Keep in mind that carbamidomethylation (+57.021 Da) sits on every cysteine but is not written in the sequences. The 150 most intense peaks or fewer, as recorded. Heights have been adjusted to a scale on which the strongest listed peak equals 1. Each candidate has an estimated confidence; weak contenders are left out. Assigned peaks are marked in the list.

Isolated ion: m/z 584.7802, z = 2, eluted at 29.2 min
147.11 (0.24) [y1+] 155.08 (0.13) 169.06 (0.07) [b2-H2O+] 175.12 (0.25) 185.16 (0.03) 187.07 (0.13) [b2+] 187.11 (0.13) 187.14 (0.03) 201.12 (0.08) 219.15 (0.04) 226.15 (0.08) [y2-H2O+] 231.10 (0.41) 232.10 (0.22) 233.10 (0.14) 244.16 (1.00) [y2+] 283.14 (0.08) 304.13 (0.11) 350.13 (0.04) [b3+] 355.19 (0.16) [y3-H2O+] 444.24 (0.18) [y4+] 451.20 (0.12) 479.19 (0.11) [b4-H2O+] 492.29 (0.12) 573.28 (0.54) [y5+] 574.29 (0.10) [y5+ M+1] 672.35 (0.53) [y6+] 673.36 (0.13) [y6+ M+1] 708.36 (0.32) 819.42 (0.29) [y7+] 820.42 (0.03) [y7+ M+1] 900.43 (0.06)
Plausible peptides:
#1 Q[Deamidated]GYFVEAQ[Deamidated]PK, confident
Modifications: deamidation on Q1 and deamidation on Q8
Monoisotopic mass: 1167.5448 Da
Error: +0.9 ppm
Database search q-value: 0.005
Taxon: Homo sapiens
Neutral mass: 1167.546 Da
Stretches of unproven order: Q1-G2, A7-Q8

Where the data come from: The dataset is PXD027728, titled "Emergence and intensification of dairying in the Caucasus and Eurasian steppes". The sample was prepared from Homo sapiens. Recorded for this sample: material: dental calculus. The proteins underwent trypsin digestion. MS/MS acquired on Q Exactive.